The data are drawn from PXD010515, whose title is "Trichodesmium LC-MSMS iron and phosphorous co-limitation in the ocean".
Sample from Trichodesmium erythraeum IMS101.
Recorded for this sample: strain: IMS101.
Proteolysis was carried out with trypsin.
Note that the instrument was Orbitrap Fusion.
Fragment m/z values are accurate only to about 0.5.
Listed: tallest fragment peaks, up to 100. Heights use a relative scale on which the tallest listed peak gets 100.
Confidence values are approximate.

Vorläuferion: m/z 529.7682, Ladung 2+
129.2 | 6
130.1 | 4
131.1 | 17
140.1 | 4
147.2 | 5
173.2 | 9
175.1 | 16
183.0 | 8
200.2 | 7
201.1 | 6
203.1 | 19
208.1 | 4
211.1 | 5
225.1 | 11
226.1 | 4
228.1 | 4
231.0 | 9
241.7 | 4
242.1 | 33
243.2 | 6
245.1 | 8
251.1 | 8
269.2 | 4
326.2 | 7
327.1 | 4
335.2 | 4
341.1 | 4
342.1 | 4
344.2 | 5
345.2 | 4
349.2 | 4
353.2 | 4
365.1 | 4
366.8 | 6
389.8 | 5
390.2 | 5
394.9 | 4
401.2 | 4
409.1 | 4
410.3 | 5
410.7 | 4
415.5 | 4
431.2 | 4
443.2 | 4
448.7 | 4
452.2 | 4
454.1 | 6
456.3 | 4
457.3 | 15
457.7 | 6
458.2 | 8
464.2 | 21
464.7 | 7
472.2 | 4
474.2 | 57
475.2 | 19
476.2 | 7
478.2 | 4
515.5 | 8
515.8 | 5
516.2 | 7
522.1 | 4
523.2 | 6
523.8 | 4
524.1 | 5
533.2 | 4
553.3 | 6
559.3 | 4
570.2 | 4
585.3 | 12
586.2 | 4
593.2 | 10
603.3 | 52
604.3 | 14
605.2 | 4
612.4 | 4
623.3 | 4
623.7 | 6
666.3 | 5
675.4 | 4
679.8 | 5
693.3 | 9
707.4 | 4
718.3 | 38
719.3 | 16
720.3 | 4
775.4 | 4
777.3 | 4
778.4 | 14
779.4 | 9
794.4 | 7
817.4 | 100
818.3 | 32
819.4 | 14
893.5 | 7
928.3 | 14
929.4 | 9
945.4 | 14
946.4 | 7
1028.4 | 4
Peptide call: IQVDEPAMR (prob. 99%)
Modifications: none; Elemental formula: C44H75N13O15S; Calculated mass: 1057.5226 Da; Error: -0.7 ppm; Organism: Trichodesmium erythraeum; Precursor neutral mass: 1057.522 Da; Stretches of unproven order: P6-M8
Annotated peaks:
ion	m/z
y1	175.1
b2-NH3	225.1
b2	242.1
b3	341.1
y4-NH3	457.3
y8-H2O++	464.2
y4	474.2
y4 isotope	475.2
b5	585.3
y5	603.3
y5 isotope	604.3
y6	718.3
y6 isotope	719.3
y7	817.4
y7 isotope	818.3
y8-NH3	928.3
y8-NH3 isotope	929.4
y8	945.4
y8 isotope	946.4